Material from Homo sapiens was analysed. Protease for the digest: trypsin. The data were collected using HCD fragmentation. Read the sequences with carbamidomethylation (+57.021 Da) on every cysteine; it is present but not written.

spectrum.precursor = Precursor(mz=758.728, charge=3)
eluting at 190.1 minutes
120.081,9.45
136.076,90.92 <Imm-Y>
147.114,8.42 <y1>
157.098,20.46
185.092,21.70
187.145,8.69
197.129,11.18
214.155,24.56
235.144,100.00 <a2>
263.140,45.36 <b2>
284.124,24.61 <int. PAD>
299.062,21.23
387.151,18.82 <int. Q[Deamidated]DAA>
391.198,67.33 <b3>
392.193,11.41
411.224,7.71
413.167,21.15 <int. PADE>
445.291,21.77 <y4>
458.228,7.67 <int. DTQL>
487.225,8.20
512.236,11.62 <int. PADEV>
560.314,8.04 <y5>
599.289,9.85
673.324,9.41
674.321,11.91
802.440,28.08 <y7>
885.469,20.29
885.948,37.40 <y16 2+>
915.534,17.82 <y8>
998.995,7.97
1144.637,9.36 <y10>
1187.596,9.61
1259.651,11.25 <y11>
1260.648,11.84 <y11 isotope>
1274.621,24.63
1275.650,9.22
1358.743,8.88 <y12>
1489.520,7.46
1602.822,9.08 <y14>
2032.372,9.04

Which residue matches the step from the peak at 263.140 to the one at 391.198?
The peaks are 128.058 apart, matching glutamine (Q) with residue mass 128.059.

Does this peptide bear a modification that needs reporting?
Yes. To be listed: deamidation on Q15.

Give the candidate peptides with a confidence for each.
YVQLPADEVDTQLLQ[Deamidated]DAARK
Reliability: 99%

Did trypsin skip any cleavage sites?
missed=1; after R19.

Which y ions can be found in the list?
y1, y4, y5, y7, y8, y10, y11, y12, y14 and y16.

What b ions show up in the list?
b2 and b3.

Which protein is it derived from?
U6 snRNA-associated Sm-like protein LSm2 (LSM2, Q9Y333), residues 69 to 88.